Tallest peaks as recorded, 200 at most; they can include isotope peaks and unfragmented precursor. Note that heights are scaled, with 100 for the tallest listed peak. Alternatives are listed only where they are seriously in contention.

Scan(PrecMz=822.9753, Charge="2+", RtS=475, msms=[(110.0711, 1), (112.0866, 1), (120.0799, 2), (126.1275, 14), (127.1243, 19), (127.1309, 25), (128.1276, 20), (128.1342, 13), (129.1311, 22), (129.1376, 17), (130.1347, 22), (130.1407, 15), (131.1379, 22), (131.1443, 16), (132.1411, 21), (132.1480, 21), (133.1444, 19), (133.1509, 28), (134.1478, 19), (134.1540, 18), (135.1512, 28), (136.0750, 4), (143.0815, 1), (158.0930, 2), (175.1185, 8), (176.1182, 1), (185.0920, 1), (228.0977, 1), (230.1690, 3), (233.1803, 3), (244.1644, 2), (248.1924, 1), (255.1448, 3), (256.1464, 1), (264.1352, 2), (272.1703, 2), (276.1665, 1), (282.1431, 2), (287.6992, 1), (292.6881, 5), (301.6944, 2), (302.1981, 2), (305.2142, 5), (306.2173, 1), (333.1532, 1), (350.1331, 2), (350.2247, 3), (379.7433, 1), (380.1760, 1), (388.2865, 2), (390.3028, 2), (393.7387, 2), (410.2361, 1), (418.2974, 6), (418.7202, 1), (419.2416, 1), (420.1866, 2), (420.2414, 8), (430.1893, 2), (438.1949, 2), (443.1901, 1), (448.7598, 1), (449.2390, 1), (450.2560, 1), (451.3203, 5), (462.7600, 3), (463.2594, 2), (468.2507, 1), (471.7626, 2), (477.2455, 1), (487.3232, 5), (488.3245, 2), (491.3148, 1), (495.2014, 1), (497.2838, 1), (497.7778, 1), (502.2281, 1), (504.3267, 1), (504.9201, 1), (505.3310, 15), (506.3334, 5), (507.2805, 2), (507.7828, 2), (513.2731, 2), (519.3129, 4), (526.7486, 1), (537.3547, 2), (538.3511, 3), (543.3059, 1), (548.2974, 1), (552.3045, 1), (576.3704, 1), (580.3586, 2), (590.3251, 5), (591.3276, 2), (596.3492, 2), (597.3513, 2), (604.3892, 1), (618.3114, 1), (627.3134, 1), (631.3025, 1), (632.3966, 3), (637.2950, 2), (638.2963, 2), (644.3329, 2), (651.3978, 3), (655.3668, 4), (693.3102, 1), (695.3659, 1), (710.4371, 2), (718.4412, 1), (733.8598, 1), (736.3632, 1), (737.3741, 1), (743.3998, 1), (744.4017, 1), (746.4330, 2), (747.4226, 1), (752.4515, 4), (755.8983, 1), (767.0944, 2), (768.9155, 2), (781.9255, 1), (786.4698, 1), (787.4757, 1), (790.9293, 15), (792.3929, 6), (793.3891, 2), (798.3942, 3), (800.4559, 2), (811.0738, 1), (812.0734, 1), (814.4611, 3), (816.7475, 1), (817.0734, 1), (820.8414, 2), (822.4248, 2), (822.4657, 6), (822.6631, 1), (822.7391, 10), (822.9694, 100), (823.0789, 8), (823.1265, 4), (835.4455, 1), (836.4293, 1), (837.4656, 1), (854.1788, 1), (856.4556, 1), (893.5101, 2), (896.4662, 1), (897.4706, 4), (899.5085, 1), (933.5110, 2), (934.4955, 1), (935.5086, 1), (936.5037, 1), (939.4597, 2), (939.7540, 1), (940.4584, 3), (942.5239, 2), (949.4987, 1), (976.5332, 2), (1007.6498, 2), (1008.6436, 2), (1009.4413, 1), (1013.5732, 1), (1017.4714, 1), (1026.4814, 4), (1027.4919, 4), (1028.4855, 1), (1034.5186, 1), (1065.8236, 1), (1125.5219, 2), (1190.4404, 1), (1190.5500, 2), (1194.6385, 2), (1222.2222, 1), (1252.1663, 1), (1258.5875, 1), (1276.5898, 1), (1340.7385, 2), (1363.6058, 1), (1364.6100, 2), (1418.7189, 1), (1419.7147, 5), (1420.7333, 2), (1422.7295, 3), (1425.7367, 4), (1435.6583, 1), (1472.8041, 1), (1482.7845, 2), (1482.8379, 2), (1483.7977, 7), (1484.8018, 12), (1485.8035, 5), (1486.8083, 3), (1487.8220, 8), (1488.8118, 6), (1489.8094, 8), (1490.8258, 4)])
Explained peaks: 451.3203 -> y1 +K[+304.2071], 580.3586 -> y2 +E, 651.3978 -> y3 +A, 752.4515 -> y4 +T, 899.5085 -> y5 +F, 450.2560 -> y5++, 1013.5732 -> y6 +N, 507.2805 -> y6++, 420.2414 -> b1 +[+304.2071]-D, 519.3129 -> b2 +V, 632.3966 -> b3 +I, 746.4330 -> b4 +N, 893.5101 -> b5 +F, 1194.6385 -> b8 +TAE, 976.5332 -> b6-H2O, 491.3148 -> a2, 604.3892 -> a3, 718.4412 -> a4, 814.4611 -> parent-NH3++, 120.0799 -> imm. F, 305.2142 -> cleaved tag, 126.1275 -> reporter ion, 127.1243 -> reporter ion, 127.1309 -> reporter ion, 128.1276 -> reporter ion, 128.1342 -> reporter ion, 129.1311 -> reporter ion, 129.1376 -> reporter ion, 130.1347 -> reporter ion, 130.1407 -> reporter ion, 131.1379 -> reporter ion, 131.1443 -> reporter ion, 132.1411 -> reporter ion, 132.1480 -> reporter ion, 133.1444 -> reporter ion, 133.1509 -> reporter ion, 134.1478 -> reporter ion, 134.1540 -> reporter ion, 135.1512 -> reporter ion, 306.2173 -> cleaved tag 13C, 507.7828 -> y6++ 13C
Possible peptides: {"[+304.2071]-DVINFTAEK[+304.2071]": "99%"}
Modifications: a TMTpro tag on the N-terminus and a TMTpro tag on K9 | Chemical formula: C62[13C]14H123N13[15N]4O22 | Monoisotopic mass: 1643.9380 Da | Precursor mass error: -1.2 ppm | Matched intensity: 46% | Backbone bonds with an ion: 8 of 8 | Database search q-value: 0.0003 | Protein: Molybdopterin synthase catalytic subunit (MOCS2, O96007) | Location: 45-53 | Protein's organism: Homo sapiens | Order not shown by the fragments: none
Likely interfering peptide: [+304.2071]-LSPPSSSAASSYSFSDLNSTR (3+), giving 175.1185 -> y1, 276.1665 -> y2, 477.2455 -> y4, 505.3310 -> b2, 590.3251 -> y5, 786.4698 -> b5, 939.4597 -> y8, 1026.4814 -> y9, 1276.5898 -> y11

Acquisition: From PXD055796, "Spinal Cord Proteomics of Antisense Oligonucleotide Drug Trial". The biological source of the sample is Homo sapiens. Experimental condition: run type: fraction series; material: spinal cord tissue; extract: high-pH reversed-phase peptide fraction; fraction: 87. The sample was digested using trypsin. How were the spectra acquired? On Orbitrap Astral, using HCD.